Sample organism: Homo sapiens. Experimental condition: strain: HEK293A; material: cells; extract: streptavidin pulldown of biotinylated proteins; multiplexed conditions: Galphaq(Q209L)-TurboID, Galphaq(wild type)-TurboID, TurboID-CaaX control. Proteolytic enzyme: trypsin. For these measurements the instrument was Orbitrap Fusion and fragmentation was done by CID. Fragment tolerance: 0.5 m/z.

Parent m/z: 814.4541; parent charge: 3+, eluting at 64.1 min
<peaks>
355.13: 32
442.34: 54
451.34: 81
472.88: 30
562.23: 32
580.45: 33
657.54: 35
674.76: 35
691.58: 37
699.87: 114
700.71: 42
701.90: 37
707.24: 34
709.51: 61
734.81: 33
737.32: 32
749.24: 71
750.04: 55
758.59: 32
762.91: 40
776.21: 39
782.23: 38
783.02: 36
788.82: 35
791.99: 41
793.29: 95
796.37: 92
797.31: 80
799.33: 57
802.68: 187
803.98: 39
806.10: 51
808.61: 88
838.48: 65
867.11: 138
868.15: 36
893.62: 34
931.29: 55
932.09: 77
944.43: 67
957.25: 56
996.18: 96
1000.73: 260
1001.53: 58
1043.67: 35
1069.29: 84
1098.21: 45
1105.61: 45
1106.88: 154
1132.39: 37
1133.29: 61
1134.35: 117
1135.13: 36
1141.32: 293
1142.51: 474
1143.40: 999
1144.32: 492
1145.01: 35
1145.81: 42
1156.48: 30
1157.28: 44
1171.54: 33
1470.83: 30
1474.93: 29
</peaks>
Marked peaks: b1 at 442.34; y1 at 451.34; b7^2+ at 472.88; y2 at 580.45; b4 at 657.54; y6^2+ at 699.87; y3 at 709.51; b10^2+ at 802.68; precursor-H2O^3+ at 808.61; y4 at 838.48; b11^2+ at 867.11; b7 at 944.43; y12^2+ at 957.25; b13^2+ at 996.18; y13^2+ at 1000.73; b8 at 1043.67; b9 at 1171.54
Shortlist:
1) (+304.21)-HSGASAEVQK(+304.21)EEEK(+304.21) (prob. 99%)
Modifications: a TMTpro tag on the N-terminus, a TMTpro tag on K10 and a TMTpro tag on K14 | Elemental formula: C86[13C]21H176N22[15N]6O35 | Share of listed intensity explained: 24% | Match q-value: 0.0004 | Protein match: DnaJ homolog subfamily C member 7 (DNAJC7, Q99615) | Neutral mass: 2440.340 Da | Stretches of unproven order: G3-A4, S5-E7